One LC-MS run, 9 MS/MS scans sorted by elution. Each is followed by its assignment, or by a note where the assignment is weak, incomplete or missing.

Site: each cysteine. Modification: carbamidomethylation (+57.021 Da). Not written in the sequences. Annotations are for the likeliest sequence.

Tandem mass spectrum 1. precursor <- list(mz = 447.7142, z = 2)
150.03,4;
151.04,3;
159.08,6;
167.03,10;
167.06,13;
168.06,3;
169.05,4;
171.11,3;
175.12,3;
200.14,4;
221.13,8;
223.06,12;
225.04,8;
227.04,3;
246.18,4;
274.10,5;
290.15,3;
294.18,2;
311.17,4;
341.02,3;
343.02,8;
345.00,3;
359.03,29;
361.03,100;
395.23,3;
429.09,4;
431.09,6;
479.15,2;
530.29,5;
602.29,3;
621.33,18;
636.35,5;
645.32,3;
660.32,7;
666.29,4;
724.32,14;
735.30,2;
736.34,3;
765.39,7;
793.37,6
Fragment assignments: b2+ 159.08; b3+ 274.10; y2+ 294.18; y5++ 311.17; y3+ 395.23; y5+ 621.33; y6+ 736.34; y7+ 793.37
First choice: TGDPETFK
Match confidence: 0.80

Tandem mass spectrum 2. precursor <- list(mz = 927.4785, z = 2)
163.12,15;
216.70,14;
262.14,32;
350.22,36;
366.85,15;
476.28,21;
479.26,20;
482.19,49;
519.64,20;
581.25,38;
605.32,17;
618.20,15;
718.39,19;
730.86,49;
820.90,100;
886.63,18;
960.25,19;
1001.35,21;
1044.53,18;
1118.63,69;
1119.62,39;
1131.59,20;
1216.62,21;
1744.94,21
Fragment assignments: y2+ 262.14; b3+ 350.22; y4+ 476.28; b4+ 479.26; y5+ 605.32; y6+ 718.39; b12-H2O++ 730.86; y13++ 820.90; y9+ 1131.59
First choice: VIHENEHYIIETLDK picked at isotope +1
Match confidence: 0.99
Calculated monoisotopic mass: 1851.9367 Da | Backbone bonds with an ion: 8 of 14

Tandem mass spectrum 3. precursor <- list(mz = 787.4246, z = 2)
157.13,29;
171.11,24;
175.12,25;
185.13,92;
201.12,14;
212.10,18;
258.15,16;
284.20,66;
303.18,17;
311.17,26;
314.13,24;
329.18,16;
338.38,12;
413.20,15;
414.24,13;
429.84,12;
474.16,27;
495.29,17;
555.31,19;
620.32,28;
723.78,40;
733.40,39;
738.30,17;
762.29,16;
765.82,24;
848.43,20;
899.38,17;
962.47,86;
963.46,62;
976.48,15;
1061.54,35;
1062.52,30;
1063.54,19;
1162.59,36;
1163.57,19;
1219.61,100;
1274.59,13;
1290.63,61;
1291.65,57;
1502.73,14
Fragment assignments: a2+ 157.13; int. AV 171.11; y1+ 175.12; b2+ 185.13; int. TV 201.12; int. GTV 258.15; b3+ 284.20; y3+ 303.18; int. VAGT 329.18; b6-H2O+ 495.29; y6+ 620.32; y7+ 733.40; y8+ 848.43; y9+ 962.47; y10+ 1061.54; y11+ 1162.59; y12+ 1219.61; y13+ 1290.63
First choice: LAVAGTVNDLSVMGAR
Match confidence: 0.99
Calculated monoisotopic mass: 1572.8294 Da | Backbone bonds with an ion: 11 of 15

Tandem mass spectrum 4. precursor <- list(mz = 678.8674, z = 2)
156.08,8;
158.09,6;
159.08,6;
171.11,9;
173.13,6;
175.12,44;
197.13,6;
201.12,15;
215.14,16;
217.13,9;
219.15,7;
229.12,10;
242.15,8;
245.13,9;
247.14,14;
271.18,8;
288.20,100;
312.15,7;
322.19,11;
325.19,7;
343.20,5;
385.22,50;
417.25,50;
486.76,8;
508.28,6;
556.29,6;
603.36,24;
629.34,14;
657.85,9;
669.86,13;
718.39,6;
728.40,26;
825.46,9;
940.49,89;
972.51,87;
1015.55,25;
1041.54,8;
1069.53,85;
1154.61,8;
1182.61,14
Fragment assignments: y1-NH3+ 158.09; y1+ 175.12; int. PV 197.13; a2+ 201.12; int. PF-CO 217.13; b2+ 229.12; int. PF 245.13; y2-NH3+ 271.18; y2+ 288.20; int. PVD 312.15; b3+ 385.22; y3+ 417.25; y8++ 486.76; b5+ 629.34; prec-H2O++ 669.86; y6+ 728.40; b7+ 825.46; b8+ 940.49; y8+ 972.51; a9+ 1041.54; b9+ 1069.53; b10+ 1182.61
First choice: [+27.9949]-SLRPFPVDEIR
Match confidence: 0.80

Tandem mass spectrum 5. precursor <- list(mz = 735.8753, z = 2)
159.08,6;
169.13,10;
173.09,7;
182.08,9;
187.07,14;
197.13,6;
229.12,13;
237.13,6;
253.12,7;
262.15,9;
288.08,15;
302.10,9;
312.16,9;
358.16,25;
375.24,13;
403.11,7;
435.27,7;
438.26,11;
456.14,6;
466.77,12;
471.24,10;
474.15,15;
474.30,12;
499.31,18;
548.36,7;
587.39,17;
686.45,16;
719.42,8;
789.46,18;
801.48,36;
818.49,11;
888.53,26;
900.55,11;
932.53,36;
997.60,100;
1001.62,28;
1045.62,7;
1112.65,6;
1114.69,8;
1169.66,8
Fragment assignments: a2+ 159.08; int. PV-CO 169.13; b2+ 187.07; int. PV 197.13; y2+ 262.15; int. DDG 288.08; b3+ 302.10; int. DPV 312.16; y3+ 375.24; int. DDGD 403.11; b5-H2O+ 456.14; b5+ 474.15; y4+ 474.30; y9++ 499.31; y5+ 587.39; y6+ 686.45; y7+ 801.48; y8+ 900.55; y9+ 997.60; y11+ 1169.66
First choice: ADDGDPVDVLVISR
Match confidence: 0.99
Calculated monoisotopic mass: 1469.7362 Da | Backbone bonds with an ion: 10 of 13 | Peptide ends: one end was not made by the enzyme

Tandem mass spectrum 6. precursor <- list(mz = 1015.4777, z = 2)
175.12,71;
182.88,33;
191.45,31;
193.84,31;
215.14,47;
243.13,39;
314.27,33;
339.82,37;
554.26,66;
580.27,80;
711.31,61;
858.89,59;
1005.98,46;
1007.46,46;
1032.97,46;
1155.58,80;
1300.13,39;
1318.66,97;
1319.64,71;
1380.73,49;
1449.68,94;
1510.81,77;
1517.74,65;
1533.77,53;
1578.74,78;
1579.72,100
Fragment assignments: y1+ 175.12; y4+ 554.26; b5+ 580.27; b6+ 711.31; prec-H2O++ 1005.98; y9+ 1155.58; y10+ 1318.66; y11+ 1449.68; y12+ 1578.74
First choice: LAEHEMYNQFLVYTDR picked at isotope +1
Match confidence: 0.90
Calculated monoisotopic mass: 2027.9411 Da | Backbone bonds with an ion: 6 of 15

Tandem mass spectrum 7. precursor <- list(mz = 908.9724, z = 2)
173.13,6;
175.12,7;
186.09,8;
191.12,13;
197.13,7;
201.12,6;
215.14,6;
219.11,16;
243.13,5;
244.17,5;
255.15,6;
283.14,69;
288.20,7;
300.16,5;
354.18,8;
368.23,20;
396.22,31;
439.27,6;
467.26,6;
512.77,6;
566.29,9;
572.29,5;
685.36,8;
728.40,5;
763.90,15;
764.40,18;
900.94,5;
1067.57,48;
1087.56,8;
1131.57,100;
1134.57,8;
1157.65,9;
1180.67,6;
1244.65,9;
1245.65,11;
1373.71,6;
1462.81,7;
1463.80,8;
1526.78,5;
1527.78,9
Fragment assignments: y1+ 175.12; a2+ 191.12; b2+ 219.11; int. PGQ 283.14; y2+ 288.20; int. APGQ 354.18; int. PGQI 396.22; y9++ 566.29; b6+ 572.29; b7+ 685.36; y13++ 763.90; b8-H2O+ 764.40; y9-CH4SO+ 1067.57; y9+ 1131.57; y10+ 1244.65; y10+ 13C 1245.65; y13+ 1526.78; y13+ 13C 1527.78
First choice: AFAPGQIPLEEM[+15.9949]VELR picked at isotope +1
Match confidence: 0.80

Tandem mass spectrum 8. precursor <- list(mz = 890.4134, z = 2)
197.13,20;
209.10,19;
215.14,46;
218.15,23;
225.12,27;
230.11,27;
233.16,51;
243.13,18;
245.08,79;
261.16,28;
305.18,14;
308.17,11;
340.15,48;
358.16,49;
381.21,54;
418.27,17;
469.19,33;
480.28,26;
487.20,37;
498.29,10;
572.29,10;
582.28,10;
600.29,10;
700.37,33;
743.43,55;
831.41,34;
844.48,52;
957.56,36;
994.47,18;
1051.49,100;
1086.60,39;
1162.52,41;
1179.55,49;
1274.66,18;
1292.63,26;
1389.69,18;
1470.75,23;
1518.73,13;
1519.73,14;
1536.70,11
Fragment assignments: a2+ 215.14; y2+ 218.15; b2-H2O+ 225.12; b2+ 243.13; int. DE 245.08; b3-H2O+ 340.15; b3+ 358.16; y3+ 381.21; b4-H2O+ 469.19; y4+ 480.28; b4+ 487.20; a5+ 572.29; b5-H2O+ 582.28; b5+ 600.29; y6+ 700.37; y7+ 831.41; y8+ 994.47; y9+ 1051.49; y10-NH3+ 1162.52; y10+ 1179.55; y11+ 1292.63; y13+ 1536.70
First choice: ELDELQGYMGYVYAK picked at isotope +1
Match confidence: 0.90
Calculated monoisotopic mass: 1777.8233 Da | Backbone bonds with an ion: 11 of 14

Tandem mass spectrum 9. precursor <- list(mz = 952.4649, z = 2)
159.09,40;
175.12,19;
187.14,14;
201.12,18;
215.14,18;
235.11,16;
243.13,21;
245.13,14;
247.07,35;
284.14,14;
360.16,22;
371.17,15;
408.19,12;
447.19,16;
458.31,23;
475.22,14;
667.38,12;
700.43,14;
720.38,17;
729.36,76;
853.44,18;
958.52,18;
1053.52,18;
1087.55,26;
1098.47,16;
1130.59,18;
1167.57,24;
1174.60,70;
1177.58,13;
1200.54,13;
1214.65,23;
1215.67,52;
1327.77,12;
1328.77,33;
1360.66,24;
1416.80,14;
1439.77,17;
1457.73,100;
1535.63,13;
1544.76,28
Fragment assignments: imm. W 159.09; y1+ 175.12; int. IS 201.12; int. EL-CO 215.14; int. EL 243.13; b2+ 247.07; int. PW 284.14; b3+ 360.16; int. SPW 371.17; b4+ 447.19; y4+ 458.31; y6+ 700.43; y12++ 729.36; y8+ 958.52; y9+ 1087.55; y10+ 1174.60; y11+ 1360.66; y12+ 1457.73; y13+ 1544.76
First choice: MDISPWSEEELEGIIR
Match confidence: 0.90
Calculated monoisotopic mass: 1902.9033 Da | Backbone bonds with an ion: 10 of 15

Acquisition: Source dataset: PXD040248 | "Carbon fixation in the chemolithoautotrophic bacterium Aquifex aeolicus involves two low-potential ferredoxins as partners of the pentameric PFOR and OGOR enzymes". Origin (species): Aquifex aeolicus. The sample: strain: VF5; material: cells; medium: SME mineral medium with thiosulfate under H2/CO2; time: late exponential phase; extract: total protein extract (5% SDS), S-Trap digestion. Proteins were proteolysed with trypsin. Which instrument and fragmentation? Q Exactive and HCD.